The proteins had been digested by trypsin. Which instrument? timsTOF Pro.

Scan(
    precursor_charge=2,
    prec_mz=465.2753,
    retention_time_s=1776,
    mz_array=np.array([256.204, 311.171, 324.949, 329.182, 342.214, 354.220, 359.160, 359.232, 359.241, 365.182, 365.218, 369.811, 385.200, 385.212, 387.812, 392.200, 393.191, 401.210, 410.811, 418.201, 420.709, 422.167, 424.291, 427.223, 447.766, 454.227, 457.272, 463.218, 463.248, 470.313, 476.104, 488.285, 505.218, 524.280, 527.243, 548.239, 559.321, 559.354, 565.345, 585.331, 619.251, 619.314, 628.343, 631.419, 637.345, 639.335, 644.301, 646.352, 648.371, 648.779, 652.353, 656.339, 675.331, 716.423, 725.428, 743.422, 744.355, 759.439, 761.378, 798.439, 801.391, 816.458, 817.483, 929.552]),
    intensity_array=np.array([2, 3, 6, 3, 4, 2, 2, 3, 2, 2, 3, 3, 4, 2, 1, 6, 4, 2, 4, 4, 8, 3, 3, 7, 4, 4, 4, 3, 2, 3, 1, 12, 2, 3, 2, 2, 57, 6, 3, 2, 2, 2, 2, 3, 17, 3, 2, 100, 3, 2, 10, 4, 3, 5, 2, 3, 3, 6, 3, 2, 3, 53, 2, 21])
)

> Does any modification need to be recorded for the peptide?
No, nothing to report.

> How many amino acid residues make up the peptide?
The peptide is 9 residues long.

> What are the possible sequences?
LGLSAEALR [99%]

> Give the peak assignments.
256.204 -> a3, 329.182 -> internal GLSA, 342.214 -> y3-NH3, 359.241 -> y3, 385.212 -> internal AEAL, 488.285 -> y4, 559.321 -> y5, 628.343 -> y6-H2O, 646.352 -> y6, 759.439 -> y7, 798.439 -> y8-H2O, 816.458 -> y8

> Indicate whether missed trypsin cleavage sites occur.
Count: 0.